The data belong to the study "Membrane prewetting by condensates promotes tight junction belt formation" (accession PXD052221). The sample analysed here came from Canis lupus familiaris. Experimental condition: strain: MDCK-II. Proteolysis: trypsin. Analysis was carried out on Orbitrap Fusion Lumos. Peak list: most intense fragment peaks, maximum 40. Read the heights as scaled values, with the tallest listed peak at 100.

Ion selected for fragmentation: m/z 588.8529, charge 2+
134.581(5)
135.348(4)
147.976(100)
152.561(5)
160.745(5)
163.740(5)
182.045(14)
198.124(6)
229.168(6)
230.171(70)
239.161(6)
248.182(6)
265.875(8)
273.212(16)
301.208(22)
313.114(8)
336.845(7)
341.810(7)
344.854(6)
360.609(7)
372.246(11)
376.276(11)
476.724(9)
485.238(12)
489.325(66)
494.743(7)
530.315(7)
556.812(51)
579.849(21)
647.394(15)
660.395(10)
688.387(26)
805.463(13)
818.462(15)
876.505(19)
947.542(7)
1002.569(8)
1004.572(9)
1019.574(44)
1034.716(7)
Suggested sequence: (+229.16)-AAGTGTP(+15.99)K(+229.16) (0.90)
Elemental formula: C45[13C]8H91N11[15N]2O16
Precursor error: -0.3 ppm
Matched intensity: 45%
Order not shown by the fragments: G3-T4, G5-T6
Labelled peaks: 230.17: intact tag, 273.21: a1, 301.21: b1, 372.25: b2, 376.28: y1, 489.33: y2, 530.32: b4, 579.85: precursor-H2O 2+, 647.39: y4, 660.40: a6, 688.39: b6, 805.46: y6, 876.51: y7